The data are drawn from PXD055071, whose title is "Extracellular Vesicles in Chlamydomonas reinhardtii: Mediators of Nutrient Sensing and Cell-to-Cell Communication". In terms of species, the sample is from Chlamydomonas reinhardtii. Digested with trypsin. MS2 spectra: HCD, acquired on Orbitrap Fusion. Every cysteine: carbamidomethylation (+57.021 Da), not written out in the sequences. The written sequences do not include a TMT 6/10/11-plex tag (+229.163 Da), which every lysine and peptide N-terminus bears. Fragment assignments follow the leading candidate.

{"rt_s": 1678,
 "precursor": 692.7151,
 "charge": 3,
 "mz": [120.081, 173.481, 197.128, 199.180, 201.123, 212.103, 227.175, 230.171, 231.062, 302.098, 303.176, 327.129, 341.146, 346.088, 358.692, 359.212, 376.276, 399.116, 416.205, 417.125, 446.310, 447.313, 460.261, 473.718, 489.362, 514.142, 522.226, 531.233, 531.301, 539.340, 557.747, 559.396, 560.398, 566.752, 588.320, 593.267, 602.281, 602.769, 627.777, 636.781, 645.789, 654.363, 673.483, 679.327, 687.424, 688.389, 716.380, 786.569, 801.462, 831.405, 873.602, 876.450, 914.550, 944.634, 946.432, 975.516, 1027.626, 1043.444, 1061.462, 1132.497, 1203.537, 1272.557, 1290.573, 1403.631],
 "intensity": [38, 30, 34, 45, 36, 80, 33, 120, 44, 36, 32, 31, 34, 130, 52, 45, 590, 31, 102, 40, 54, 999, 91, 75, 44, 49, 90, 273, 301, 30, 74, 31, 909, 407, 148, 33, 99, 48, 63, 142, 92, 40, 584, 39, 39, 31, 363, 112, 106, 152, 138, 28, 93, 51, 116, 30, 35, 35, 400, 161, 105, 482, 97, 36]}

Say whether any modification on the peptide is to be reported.
No, nothing to report.

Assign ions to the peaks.
* 376.276 = y1 +K
* 447.313 = y2 +A
* 560.398 = y3 +L
* 673.483 = y4 +L
* 786.569 = y5 +L
* 873.602 = y6 +S
* 944.634 = y7 +A
* 359.212 = b1 +E
* 460.261 = b2 +T
* 531.301 = b3 +A
* 588.320 = b4 +G
* 716.380 = b5 +Q
* 831.405 = b6 +D
* 946.432 = b7 +D
* 1061.462 = b8 +D
* 1132.497 = b9 +A
* 1203.537 = b10 +A
* 1290.573 = b11 +S
* 1043.444 = b8-H2O
* 1272.557 = b11-H2O
* 199.180 = int. LL-CO
* 201.123 = int. SL
* 227.175 = int. LL
* 231.062 = int. DD
* 302.098 = int. DDA
* 346.088 = int. DDD
* 417.125 = int. DDDA
* 230.171 = whole tag

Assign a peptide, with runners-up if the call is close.
ETAGQDDDAASLLLAK [99%]

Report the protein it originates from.
Uncharacterized protein (CHLRE_11g477850v5, A0A2K3D8G2), residues 156 to 171.